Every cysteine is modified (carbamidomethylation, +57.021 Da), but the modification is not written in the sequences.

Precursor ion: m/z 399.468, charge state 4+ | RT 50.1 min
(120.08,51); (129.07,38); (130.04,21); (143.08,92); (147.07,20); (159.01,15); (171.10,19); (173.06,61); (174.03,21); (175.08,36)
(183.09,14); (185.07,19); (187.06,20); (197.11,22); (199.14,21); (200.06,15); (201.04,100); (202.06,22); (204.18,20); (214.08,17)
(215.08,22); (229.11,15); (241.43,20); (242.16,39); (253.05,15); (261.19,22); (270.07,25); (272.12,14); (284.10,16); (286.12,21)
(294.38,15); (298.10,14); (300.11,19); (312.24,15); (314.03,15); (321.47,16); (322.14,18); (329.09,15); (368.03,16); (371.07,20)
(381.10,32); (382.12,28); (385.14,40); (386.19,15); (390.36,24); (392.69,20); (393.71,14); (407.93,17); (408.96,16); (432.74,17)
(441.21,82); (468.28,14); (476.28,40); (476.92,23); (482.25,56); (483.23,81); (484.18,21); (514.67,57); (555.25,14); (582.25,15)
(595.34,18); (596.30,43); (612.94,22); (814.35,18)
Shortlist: {"DLAACIHGLQNVKR": "secure"}
Molecular formula: C67H115N23O20S | Intensity explained: 16% | Neutral mass: 1593.843 Da | Residues the ladder does not order: D1-L2, C5-H7, G8-K13
Annotated peaks:
(120.08,51) <?>; (129.07,38) <?>; (130.04,21) <?>; (143.08,92) <?>; (147.07,20) <?>; (159.01,15) <?>; (171.10,19) <?>; (173.06,61) <?>; (174.03,21) <?>; (175.08,36) <y1>
(183.09,14) <?>; (185.07,19) <?>; (187.06,20) <?>; (197.11,22) <?>; (199.14,21) <?>; (200.06,15) <?>; (201.04,100) <a2>; (202.06,22) <?>; (204.18,20) <?>; (214.08,17) <?>
(215.08,22) <?>; (229.11,15) <b2>; (241.43,20) <?>; (242.16,39) <?>; (253.05,15) <?>; (261.19,22) <?>; (270.07,25) <?>; (272.12,14) <?>; (284.10,16) <?>; (286.12,21) <?>
(294.38,15) <?>; (298.10,14) <?>; (300.11,19) <b3>; (312.24,15) <?>; (314.03,15) <?>; (321.47,16) <?>; (322.14,18) <?>; (329.09,15) <?>; (368.03,16) <?>; (371.07,20) <b4>
(381.10,32) <?>; (382.12,28) <?>; (385.14,40) <?>; (386.19,15) <?>; (390.36,24) <?>; (392.69,20) <?>; (393.71,14) <?>; (407.93,17) <y7²⁺>; (408.96,16) <?>; (432.74,17) <?>
(441.21,82) <?>; (468.28,14) <?>; (476.28,40) <y8²⁺ or b9²⁺>; (476.92,23) <?>; (482.25,56) <?>; (483.23,81) <?>; (484.18,21) <?>; (514.67,57) <?>; (555.25,14) <?>; (582.25,15) <?>
(595.34,18) <?>; (596.30,43) <?>; (612.94,22) <y10²⁺>; (814.35,18) <y7>

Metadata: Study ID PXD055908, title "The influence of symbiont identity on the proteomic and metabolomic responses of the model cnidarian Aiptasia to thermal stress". Taxon: Exaiptasia diaphana. Recorded for this sample: material: host tissue fraction (symbionts removed). Proteins were proteolysed with trypsin. Measured on Orbitrap Fusion Lumos (HCD). Fragments were measured at unit resolution, so match them within 0.5 m/z.